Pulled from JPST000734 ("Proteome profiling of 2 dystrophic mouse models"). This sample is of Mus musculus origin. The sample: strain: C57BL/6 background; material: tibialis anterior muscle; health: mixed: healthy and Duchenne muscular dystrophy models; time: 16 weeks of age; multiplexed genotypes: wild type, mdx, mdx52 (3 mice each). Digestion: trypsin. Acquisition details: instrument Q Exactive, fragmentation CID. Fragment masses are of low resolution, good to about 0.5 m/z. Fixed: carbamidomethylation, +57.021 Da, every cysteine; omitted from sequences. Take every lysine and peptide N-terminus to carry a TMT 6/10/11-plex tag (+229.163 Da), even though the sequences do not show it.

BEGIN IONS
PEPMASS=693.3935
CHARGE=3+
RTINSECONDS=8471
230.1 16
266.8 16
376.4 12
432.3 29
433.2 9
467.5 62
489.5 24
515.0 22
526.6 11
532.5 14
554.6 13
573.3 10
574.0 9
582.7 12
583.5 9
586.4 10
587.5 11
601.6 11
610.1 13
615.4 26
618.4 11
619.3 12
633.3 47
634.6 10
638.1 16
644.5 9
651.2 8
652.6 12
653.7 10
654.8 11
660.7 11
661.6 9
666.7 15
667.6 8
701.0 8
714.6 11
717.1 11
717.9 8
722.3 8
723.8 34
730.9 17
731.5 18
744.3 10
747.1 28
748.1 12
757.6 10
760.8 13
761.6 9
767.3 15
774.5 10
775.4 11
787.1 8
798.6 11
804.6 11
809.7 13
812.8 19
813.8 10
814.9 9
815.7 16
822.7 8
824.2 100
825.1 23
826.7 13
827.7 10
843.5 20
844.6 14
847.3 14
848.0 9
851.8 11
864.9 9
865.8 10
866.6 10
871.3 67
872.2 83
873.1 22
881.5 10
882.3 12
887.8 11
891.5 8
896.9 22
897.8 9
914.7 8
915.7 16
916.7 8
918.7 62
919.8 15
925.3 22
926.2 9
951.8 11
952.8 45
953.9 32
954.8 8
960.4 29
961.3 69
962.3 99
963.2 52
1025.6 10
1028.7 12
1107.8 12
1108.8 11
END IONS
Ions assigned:
532.5,y2
774.5,y4
887.8,y5
1107.8,y7
554.6,y7 2+
618.4,y8 2+
723.8,y10 2+
767.3,y11 2+
824.2,y13 2+
881.5,y14 2+
432.3,b2
633.3,b5
843.5,b7
1028.7,b9
515.0,b9 2+
952.8,b14 2+
615.4,b5-H2O
433.2,b2 iso1
1108.8,y7 iso1
Suggested sequence: SDGGSPIQGYIIEKR
Conf.: near certain
PTMs: only the fixed ones; Monoisotopic mass: 2077.1573 Da; Share of listed intensity explained: 24%; Cleavages seen: 11 of 14; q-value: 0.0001; Species: Mus musculus; Order not shown by the fragments: P6-I7, I12-E13